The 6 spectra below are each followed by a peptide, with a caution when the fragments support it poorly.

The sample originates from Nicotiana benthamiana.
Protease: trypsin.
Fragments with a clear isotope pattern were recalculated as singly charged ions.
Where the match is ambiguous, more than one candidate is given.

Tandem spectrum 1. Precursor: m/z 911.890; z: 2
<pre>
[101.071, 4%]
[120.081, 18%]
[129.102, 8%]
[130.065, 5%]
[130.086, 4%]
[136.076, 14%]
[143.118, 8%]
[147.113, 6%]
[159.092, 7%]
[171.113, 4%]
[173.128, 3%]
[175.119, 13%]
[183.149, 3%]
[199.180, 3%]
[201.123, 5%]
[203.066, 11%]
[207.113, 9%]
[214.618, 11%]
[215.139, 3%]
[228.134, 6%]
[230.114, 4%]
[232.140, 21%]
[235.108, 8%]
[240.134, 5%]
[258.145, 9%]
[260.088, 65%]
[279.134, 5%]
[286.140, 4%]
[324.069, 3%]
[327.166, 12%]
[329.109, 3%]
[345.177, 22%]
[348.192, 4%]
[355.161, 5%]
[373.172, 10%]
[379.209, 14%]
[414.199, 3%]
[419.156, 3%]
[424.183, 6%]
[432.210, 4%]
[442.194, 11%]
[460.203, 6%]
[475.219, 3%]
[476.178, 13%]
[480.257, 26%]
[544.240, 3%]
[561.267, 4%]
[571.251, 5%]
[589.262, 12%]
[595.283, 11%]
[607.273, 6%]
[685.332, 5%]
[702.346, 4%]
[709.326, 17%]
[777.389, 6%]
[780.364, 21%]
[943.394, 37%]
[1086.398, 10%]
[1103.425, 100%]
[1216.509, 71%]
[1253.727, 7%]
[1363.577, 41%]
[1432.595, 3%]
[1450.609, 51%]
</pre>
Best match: SDGLSFLC[+57.0215]M[+31.9898]ANDTFGR (90%)
PTMs: carbamidomethylation on C8 and dioxidation on M9 | Molecular formula: C75H115N21O28S2 | Bonds covered: 14 of 15 | Residues the ladder does not order: S1-D2
Peak assignments: y1 at 175.12, y2 at 232.14, y3 at 379.21, y4 at 480.26, y5 at 595.28, y6 at 709.33, y7 at 780.36, y8 at 943.39, y9 at 1103.43, y10 at 1216.51, y11 at 1363.58, y12 at 1450.61, b2 at 203.07, b3 at 260.09, b4 at 373.17, b5 at 460.20, b6 at 607.27, y9-NH3 at 1086.40, y12-H2O at 1432.60, b4-H2O at 355.16, b5-H2O at 442.19, b6-H2O at 589.26, b7-H2O at 702.35, a4 at 345.18, a5 at 432.21, internal GL-CO at 143.12, internal GL at 171.11, internal LS-CO at 173.13, internal LS at 201.12, internal SF-CO at 207.11, internal SF at 235.11, internal GLS-H2O at 240.13, internal GLS at 258.15, internal DGL at 286.14, internal C[+57.0215]M[+31.9898] at 324.07, internal LSF at 348.19, imm(F) at 120.08

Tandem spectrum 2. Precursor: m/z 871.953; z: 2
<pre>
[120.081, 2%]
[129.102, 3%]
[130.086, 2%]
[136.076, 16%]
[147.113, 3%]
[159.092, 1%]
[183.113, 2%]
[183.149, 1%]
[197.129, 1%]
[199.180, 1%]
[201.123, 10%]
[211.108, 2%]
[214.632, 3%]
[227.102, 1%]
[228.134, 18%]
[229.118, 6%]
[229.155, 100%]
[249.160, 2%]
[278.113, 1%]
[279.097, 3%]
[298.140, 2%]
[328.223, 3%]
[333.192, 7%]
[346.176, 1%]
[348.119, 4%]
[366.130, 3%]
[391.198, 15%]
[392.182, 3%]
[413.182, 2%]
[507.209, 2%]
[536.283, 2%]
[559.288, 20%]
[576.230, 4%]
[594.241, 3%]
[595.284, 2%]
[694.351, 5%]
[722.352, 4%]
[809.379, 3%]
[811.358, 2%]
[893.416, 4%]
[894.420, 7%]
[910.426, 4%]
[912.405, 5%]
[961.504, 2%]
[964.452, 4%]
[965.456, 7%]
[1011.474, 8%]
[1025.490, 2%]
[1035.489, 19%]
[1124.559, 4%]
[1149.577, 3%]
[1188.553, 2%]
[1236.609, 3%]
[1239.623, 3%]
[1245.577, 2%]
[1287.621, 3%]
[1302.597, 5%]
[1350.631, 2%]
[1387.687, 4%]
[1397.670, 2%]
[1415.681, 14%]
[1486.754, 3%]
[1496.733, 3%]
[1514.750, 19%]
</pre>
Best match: LNYLTTDGTHEGLVPL (90%)
PTMs: none | Molecular formula: C78H123N19O26 | Bonds covered: 7 of 15 | Residues the ladder does not order: L1-N2, T5-E11, P15-L16
Peak assignments: y2 at 229.16, y3 at 328.22, y12 at 1239.62, b2 at 228.13, b3 at 391.20, b11 at 1245.58, b12 at 1302.60, b13 at 1415.68, b14 at 1514.75, b2-NH3 at 211.11, b13-H2O at 1397.67, b14-H2O at 1496.73, a13 at 1387.69, a14 at 1486.75, internal VP at 197.13, internal NY at 278.11, imm(Y) at 136.08

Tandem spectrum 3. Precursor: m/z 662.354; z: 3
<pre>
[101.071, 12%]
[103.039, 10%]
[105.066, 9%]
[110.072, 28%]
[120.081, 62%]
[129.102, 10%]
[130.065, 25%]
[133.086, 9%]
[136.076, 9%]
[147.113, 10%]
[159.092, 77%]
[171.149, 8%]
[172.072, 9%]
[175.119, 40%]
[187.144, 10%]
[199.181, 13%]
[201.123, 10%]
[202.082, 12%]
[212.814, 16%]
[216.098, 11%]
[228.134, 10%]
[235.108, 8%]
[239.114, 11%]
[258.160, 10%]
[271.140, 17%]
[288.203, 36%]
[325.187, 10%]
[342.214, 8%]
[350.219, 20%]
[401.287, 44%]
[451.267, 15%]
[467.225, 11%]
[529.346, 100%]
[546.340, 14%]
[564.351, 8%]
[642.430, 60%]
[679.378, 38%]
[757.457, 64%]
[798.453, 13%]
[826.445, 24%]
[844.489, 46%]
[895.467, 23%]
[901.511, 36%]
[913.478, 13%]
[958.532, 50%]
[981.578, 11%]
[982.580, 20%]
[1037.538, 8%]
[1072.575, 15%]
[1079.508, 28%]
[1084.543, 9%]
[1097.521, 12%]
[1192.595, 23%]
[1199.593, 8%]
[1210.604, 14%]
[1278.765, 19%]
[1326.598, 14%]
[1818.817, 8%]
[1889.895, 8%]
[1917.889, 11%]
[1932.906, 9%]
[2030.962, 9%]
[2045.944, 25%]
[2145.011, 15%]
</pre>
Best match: IVHTIDFSNGGSDIQILR (75%)
Peak assignments: y1 at 175.12, y2 at 288.20, y3 at 401.29, y4 at 529.35, y5 at 642.43, y6 at 757.46, y7 at 844.49, y8 at 901.51, y9 at 958.53, y10 at 1072.58, b3 at 350.22, b4 at 451.27, b5 at 564.35, b6 at 679.38, b7 at 826.45, b8 at 913.48, b10 at 1084.54, b5-H2O at 546.34, b8-H2O at 895.47, b13-NH3 at 1326.60, a7 at 798.45, internal NG at 172.07, internal SN at 202.08, internal FS at 235.11, internal HT at 239.11, internal HTID at 467.23, imm(Q) at 101.07, imm(H) at 110.07, imm(F) at 120.08

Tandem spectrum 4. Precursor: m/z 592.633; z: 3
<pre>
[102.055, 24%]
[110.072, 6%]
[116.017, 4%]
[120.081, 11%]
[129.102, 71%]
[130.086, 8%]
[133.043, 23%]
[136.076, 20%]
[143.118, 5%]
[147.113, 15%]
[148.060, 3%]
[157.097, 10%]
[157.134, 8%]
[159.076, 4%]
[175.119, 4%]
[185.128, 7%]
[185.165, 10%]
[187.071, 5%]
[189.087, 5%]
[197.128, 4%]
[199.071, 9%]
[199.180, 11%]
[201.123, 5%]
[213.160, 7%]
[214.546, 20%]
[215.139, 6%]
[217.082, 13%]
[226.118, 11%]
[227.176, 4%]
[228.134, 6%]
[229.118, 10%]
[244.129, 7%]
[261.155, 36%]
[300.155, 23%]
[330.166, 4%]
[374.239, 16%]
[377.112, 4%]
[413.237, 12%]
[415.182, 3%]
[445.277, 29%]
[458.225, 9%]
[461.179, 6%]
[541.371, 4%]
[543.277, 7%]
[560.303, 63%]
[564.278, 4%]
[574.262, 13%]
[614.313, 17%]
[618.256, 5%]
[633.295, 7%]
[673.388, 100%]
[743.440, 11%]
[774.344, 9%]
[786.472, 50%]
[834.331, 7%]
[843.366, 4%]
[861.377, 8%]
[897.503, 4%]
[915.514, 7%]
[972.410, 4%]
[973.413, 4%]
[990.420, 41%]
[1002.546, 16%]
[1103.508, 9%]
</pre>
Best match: GVKEEAC[+57.0215]SEIIDALNK (75%)
Peak assignments: y1 at 147.11, y2 at 261.16, y3 at 374.24, y4 at 445.28, y5 at 560.30, y6 at 673.39, y7 at 786.47, y8 at 915.51, y9 at 1002.55, b2 at 157.10, b5 at 543.28, b6 at 614.31, b7 at 774.34, b8 at 861.38, b9 at 990.42, b10 at 1103.51, y1-NH3 at 130.09, y2-NH3 at 244.13, y8-H2O at 897.50, b8-H2O at 843.37, b9-H2O at 972.41, a2 at 129.10, internal AL-CO at 157.13, internal DA-CO at 159.08, internal AL at 185.13, internal DA at 187.07, internal SE-CO at 189.09, internal SE-H2O at 199.07, internal II-CO at 199.18, internal ID-CO at 201.12, internal SE at 217.08, internal II at 227.18, internal LN at 228.13, internal ID at 229.12, internal IDA at 300.16, internal SEI at 330.17, internal C[+57.0215]SE at 377.11, internal IIDA at 413.24, internal KEEA at 458.23, imm(E) at 102.06, imm(C(cam)) at 133.04, b9-H2O isotope at 973.41

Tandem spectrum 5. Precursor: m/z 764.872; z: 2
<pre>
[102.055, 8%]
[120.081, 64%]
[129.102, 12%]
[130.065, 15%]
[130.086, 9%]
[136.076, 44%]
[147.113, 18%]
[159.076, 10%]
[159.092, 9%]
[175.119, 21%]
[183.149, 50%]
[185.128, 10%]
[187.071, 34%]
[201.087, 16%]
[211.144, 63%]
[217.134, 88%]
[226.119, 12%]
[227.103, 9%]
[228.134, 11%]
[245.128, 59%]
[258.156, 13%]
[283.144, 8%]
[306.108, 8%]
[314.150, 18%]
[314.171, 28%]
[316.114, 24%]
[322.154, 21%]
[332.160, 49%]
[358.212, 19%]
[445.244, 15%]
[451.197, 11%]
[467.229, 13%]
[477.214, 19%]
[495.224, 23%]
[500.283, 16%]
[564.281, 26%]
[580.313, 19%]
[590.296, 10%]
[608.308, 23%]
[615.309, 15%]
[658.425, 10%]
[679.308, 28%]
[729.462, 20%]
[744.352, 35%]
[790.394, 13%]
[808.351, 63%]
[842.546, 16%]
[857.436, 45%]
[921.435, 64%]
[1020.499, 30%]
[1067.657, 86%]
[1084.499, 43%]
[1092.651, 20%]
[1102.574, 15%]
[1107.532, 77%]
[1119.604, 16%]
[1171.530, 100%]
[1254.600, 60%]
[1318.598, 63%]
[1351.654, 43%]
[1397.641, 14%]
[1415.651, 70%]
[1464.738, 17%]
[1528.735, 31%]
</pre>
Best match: IPFSYLEDIQ[+0.9840]M[+15.9949]R (99%)
PTMs: deamidation on Q10 and oxidation on M11 | Molecular formula: C69H105N15O22S | Bonds covered: 11 of 11 | Residues the ladder does not order: none
Peak assignments: y1 at 175.12, y2 at 322.15, y3 at 451.20, y4 at 564.28, y5 at 679.31, y6 at 808.35, y7 at 921.44, y8 at 1084.50, y9 at 1171.53, y10 at 1318.60, y11 at 1415.65, b2 at 211.14, b3 at 358.21, b4 at 445.24, b5 at 608.31, y2-CH4SO at 258.16, y4-CH4SO at 500.28, y5-CH4SO at 615.31, y6-CH4SO at 744.35, y7-CH4SO at 857.44, y8-CH4SO at 1020.50, y9-CH4SO at 1107.53, y10-CH4SO at 1254.60, y11-CH4SO at 1351.65, y11-H2O at 1397.64, b5-H2O at 590.30, a2 at 183.15, a5 at 580.31, parent at 1528.74, internal PF-CO at 217.13, internal PF at 245.13, internal PFS-H2O at 314.15, internal PFS at 332.16, internal PFSY at 495.22, imm(E) at 102.06, imm(F) at 120.08, imm(Y) at 136.08

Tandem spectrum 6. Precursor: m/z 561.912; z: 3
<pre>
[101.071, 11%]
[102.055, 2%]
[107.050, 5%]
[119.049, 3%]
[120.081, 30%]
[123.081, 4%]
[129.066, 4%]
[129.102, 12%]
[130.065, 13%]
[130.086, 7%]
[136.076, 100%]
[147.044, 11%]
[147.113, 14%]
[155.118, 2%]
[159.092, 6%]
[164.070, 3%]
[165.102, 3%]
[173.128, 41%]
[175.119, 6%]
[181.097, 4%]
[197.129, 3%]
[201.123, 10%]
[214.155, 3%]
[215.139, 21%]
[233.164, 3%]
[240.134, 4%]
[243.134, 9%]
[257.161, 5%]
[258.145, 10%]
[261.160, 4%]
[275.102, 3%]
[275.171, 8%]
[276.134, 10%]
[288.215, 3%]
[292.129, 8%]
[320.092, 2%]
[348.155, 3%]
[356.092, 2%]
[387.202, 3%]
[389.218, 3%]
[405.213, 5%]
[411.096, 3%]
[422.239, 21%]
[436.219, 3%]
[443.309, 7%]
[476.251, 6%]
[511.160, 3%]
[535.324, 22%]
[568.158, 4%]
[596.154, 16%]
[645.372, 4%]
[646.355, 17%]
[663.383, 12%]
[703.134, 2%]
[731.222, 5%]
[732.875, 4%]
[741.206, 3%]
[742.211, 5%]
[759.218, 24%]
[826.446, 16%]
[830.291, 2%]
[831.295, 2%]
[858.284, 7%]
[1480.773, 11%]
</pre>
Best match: IENGEYVYQLFQK plus an iron(III) ion in place of three protons (+52.911 Da), site not determined (90%)
Peak assignments: y1 at 147.11, y2 at 275.17, y3 at 422.24, y4 at 535.32, y5 at 663.38, y6 at 826.45, b5 at 596.15, b6 at 759.22, b7 at 858.28, y1-H2O at 129.10, y1-NH3 at 130.09, y2-H2O at 257.16, y2-NH3 at 258.15, y3-NH3 at 405.21, y5-NH3 at 646.36, b6-H2O at 741.21, a5 at 568.16, a6 at 731.22, a7 at 830.29, internal LF-CO at 233.16, internal LF at 261.16, internal FQ at 276.13, internal YQ at 292.13, internal QLF at 389.22, imm(Q) at 101.07, imm(E) at 102.06, imm(F) at 120.08, imm(Y) at 136.08